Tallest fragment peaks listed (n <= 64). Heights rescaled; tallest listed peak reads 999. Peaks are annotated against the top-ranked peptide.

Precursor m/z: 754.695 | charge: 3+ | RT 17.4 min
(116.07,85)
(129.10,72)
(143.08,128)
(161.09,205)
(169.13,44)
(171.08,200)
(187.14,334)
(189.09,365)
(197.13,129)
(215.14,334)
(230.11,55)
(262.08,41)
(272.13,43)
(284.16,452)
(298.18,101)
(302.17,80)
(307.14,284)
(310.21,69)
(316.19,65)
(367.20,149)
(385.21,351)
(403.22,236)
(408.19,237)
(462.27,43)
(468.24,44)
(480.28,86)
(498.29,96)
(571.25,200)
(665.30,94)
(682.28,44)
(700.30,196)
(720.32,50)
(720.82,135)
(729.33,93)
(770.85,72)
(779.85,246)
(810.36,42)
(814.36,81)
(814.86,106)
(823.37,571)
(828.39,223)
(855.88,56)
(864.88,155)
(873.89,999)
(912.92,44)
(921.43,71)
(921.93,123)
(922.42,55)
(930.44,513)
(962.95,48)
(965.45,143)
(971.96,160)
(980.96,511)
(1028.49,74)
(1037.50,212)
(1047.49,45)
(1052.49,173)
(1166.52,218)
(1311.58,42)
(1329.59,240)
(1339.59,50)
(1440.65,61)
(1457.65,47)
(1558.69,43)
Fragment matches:
307.14 y2
408.19 y3
571.25 y4
700.30 y5
828.39 y6
965.45 y7
1052.49 y8
1166.52 y9
1329.59 y10
665.30 y10++
1457.65 y11
729.33 y11++
1558.69 y12
779.85 y12++
823.37 y13++
873.89 y14++
930.44 y15++
980.96 y16++
1037.50 y17++
189.09 b2
302.17 b3
403.22 b4
129.10 y1-H2O
682.28 y5-H2O
1311.58 y10-H2O
720.32 y11-H2O++
720.82 y11-NH3++
770.85 y12-H2O++
814.36 y13-H2O++
814.86 y13-NH3++
864.88 y14-H2O++
921.43 y15-H2O++
971.96 y16-H2O++
1028.49 y17-H2O++
171.08 b2-H2O
284.16 b3-H2O
385.21 b4-H2O
498.29 b5-H2O
161.09 a2
187.14 int. TL-CO
197.13 int. TL-H2O
215.14 int. TL
230.11 int. TQ
262.08 int. TC[Carbamidomethyl]
298.18 int. TLT-H2O
316.19 int. TLT
921.93 y15-H2O++ 13C
Possible sequences: {"STLTLTSTQYNSHKEYTC[Carbamidomethyl]K": "99%"}
PTMs: carbamidomethylation on C18; Monoisotopic mass: 2261.0634 Da; Explained intensity: 90%; Bond coverage: 16 of 18; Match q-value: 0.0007; Neutral mass: 2261.063 Da; Specificity: one end was not made by the enzyme; Order taken from the database: S1-T2, C18-K19

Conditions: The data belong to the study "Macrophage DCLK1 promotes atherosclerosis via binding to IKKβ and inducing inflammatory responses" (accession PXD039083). The specimen is from Homo sapiens. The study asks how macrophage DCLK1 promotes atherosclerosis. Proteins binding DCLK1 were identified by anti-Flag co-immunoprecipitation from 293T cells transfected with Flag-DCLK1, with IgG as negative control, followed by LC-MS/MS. Protein digestion was performed with trypsin. Fragment spectra were generated by HCD and measured on Q Exactive Plus.